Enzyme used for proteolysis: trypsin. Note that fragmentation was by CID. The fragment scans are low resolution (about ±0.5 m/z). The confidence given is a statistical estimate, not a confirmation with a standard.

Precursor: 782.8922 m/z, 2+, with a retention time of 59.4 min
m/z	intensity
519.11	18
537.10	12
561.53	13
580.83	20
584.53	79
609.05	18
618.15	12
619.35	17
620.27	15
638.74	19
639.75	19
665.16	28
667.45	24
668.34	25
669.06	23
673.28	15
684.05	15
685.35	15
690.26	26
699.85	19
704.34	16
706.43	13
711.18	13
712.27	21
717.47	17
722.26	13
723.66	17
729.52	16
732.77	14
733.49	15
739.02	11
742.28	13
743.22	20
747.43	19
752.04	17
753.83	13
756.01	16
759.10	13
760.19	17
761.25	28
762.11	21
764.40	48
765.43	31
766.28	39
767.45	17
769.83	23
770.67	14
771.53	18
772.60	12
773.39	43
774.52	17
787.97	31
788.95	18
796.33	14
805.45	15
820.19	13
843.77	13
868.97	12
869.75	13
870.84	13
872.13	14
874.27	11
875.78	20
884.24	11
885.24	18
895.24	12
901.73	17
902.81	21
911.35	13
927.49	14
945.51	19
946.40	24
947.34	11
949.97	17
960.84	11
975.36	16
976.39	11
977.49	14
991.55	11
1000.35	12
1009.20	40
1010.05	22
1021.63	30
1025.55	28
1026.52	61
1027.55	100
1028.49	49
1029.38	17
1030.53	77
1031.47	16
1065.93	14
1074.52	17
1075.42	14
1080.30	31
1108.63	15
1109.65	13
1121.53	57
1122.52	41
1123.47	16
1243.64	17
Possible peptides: unidentified
Neutral mass: 1563.770 Da